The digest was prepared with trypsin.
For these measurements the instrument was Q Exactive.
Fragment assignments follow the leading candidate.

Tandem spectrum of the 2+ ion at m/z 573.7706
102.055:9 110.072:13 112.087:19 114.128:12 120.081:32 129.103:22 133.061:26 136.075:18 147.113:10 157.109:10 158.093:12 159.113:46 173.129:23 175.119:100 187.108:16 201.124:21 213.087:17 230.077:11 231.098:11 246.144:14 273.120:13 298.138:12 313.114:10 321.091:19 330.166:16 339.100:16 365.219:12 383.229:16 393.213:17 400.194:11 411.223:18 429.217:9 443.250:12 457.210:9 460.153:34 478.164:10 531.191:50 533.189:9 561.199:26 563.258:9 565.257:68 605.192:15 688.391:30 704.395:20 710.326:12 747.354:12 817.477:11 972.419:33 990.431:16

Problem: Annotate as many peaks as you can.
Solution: y1 (175.119); y7 (990.431); b3 (400.194); b4 (563.258); b5 (710.326); b7 (972.419); y1-18 (157.109); y1-17 (158.093); y2-17 (273.120); prec-17^2 (565.257); immonium E (102.055); immonium R-17 (112.087); immonium F (120.081); immonium Y (136.075)

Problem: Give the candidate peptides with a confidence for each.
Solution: RNEYFFDR
Match confidence: 98%
Close rivals: n/a

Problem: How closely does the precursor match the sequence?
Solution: Referenced to the computed m/z of 573.7700, the error is +1.1 ppm.

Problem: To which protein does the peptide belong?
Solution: Potassium voltage-gated channel subfamily A member 10 (Kcna10, B2RQA1), residues 126 to 133 (other genes whose proteins hold it: 7).

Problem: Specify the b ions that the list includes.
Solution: b3, b4, b5 and b7.